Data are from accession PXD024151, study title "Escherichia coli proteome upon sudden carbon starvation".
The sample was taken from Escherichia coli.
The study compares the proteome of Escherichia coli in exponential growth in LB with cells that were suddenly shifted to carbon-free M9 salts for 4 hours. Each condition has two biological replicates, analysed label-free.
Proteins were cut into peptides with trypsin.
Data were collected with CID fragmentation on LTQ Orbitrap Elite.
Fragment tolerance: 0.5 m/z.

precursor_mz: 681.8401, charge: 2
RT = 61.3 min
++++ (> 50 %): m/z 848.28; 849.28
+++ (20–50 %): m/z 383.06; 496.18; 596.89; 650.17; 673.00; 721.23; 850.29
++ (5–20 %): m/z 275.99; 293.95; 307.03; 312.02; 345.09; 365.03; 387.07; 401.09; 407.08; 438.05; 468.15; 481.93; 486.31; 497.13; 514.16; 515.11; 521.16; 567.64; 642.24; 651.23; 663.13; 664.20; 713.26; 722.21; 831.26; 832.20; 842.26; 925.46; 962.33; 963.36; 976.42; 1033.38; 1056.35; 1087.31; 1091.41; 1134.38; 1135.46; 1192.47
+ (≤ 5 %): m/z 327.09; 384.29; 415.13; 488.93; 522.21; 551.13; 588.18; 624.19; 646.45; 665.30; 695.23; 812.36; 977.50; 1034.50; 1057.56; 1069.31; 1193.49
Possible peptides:
- EVTAIQAENMTR: firm
Modified residues: none
Molecular formula: C55H95N17O21S
Mass error: +3.5 ppm
Cleavages seen: 9 of 11
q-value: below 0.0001
Source protein: Nicotinate-nucleotide--dimethylbenzimidazole phosphoribosyltransferase (cobT, Q8X8V0)
Taxon: Escherichia coli
Precursor neutral mass: 1361.666 Da
Order not shown by the fragments: E1-V2, T11-R12
Ion assignments: y2 (275.99); y3 (407.08); y4 (521.16); y5 (650.17); y6 (721.23); y7 (849.28); y8 (962.33); y9 (1033.38); y10 (1134.38); y10++ (567.64); b4 (401.09); b5 (514.16); b6 (642.24); b7 (713.26); b8 (842.26); b10 (1087.31); y7-H2O (831.26); y7-NH3 (832.20); b3-H2O (312.02); b4-H2O (383.06); b5-H2O (496.18); b6-H2O (624.19); b7-H2O (695.23); b10-H2O (1069.31); prec-H2O++ (673.00); b5 iso1 (515.11); y4 iso1 (522.21); y5 iso1 (651.23); y6 iso1 (722.21); y7 iso1 (850.29); y8 iso1 (963.36); y9 iso1 (1034.50); y10 iso1 (1135.46)